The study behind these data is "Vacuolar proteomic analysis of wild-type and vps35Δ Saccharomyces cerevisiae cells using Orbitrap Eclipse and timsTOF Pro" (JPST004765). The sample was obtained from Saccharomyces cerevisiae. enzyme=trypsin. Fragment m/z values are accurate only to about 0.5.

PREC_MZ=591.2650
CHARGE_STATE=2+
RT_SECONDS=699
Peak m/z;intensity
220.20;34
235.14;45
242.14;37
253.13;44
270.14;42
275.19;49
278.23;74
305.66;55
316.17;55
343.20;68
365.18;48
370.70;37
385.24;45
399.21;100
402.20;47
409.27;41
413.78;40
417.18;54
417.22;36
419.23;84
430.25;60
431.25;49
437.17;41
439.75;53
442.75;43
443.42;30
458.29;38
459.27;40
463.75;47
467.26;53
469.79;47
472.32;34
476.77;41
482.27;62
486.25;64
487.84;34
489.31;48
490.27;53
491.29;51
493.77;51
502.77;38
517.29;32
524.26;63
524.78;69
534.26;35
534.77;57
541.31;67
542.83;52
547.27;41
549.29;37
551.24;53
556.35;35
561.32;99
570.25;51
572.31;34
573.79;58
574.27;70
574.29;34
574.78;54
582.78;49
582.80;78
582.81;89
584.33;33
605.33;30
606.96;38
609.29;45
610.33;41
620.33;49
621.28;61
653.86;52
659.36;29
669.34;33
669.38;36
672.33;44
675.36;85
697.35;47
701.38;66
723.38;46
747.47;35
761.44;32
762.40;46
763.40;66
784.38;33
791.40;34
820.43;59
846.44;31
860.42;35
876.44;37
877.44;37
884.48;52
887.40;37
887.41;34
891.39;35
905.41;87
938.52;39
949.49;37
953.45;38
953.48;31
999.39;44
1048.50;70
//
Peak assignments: 235.14 [y2], 621.28 [y6], 905.41 [y8], 561.32 [b4], 675.36 [b5], 762.40 [b6], 876.44 [b7], 1048.50 [b9]
Candidates, best first:
1. YLFHNSNATD (prob. 0.98)
PTMs: none
Chemical formula: C52H72N14O18
Calculated mass: 1180.5149 Da
Error: +0.5 ppm
Matched intensity: 11%
Protein match: Putative glycosyltransferase HOC1 (HOC1, P47124)
Position in protein: 31-40
Protein's organism: Saccharomyces cerevisiae
Precursor neutral mass: 1180.515 Da
Residues whose order the peaks leave open: Y1-L2, F3-H4